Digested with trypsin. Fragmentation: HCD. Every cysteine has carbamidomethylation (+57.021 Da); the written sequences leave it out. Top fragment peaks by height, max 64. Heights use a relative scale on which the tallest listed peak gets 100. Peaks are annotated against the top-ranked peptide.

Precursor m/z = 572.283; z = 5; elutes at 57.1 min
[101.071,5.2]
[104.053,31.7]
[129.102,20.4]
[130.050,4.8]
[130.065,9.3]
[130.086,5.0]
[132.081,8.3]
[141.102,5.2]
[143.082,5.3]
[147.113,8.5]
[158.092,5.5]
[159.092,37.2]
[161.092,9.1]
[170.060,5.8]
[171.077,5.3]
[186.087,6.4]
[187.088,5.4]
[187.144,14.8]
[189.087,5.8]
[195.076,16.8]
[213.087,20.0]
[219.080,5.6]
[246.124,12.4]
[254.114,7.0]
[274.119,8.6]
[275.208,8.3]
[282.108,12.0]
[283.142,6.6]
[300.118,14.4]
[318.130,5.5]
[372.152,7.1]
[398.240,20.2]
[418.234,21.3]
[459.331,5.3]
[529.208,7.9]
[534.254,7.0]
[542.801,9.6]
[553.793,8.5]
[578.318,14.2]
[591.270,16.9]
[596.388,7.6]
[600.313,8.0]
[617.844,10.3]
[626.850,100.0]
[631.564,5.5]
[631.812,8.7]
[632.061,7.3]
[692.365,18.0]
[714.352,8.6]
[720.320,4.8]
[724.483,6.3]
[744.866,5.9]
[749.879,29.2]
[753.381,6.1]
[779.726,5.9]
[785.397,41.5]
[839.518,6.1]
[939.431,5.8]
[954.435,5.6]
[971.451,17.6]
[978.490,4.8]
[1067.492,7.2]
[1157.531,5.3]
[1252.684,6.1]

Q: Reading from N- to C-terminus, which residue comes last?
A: K = lysine.

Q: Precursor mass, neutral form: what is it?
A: The m/z less the proton mass (1.00728), all multiplied by 5, is 2856.379 Da.

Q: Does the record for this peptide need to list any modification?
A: Yes, the peptide carries acetylation on the N-terminus.

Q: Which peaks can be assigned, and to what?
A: 147.113 y1 +K; 275.208 y2 +K; 459.331 y4 +AL; 596.388 y5 +H; 724.483 y6 +K; 839.518 y7 +D; 542.801 y9++ +NM; 578.318 y10++ +A; 1252.684 y11 +P; 626.850 y11++; 418.234 y11+++; 692.365 y12++ +M; 749.879 y13++ +D; 785.397 y14++ +A; 130.050 b1 +[Acetyl]-S; 318.130 b3 +TS; 129.102 y1-H2O; 130.086 y1-NH3; 617.844 y11-H2O++; 213.087 b2-H2O; 300.118 b3-H2O; 143.082 int(AA); 158.092 int(NA-CO); 161.092 int(TS-CO); 171.077 int(TS-H2O); 186.087 int(NA); 189.087 int(TS); 246.124 int(SW-CO); 274.119 int(SW); 283.142 int(PAN); 372.152 int(NAAD); 529.208 int(PANMD); 101.071 Imm-Q; 104.053 Imm-M; 159.092 Imm-W

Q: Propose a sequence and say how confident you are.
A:
#1 [Acetyl]-STSWSDRLQNAADMPANMDKHALKK | 99%